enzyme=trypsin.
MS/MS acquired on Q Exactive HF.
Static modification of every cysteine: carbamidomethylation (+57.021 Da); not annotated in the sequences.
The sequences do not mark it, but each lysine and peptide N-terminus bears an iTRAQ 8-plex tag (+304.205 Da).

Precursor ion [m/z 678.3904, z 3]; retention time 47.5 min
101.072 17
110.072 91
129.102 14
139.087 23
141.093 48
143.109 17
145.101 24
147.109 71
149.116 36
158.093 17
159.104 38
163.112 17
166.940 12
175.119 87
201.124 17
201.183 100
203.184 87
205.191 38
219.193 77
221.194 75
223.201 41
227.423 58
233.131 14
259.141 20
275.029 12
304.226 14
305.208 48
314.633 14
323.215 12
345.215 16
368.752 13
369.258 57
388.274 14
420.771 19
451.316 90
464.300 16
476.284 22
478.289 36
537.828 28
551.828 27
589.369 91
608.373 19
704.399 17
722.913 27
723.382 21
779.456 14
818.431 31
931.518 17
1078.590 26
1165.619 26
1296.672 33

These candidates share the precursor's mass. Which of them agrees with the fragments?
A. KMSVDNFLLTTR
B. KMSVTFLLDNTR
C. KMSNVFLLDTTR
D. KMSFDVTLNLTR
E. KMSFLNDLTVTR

KMSFLNDLTVTR, listed as E. b and y ions matched in the spectrum: 6 for A, 6 for B, 6 for C, 8 for D and 15 for E.

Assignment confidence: 0.99
Ions assigned: y1 (175.119), y4 (476.284), y5 (589.369), y6 (704.399), y7 (818.431), y8 (931.518), y9 (1078.590), y10 (1165.619), y11 (1296.672), b1(2+) (369.258), b3(2+) (478.289), b4(2+) (551.828), b5(2+) (608.373), b7(2+) (722.913), b8(2+) (779.456), y1-NH3 (158.093), y2-NH3 (259.141)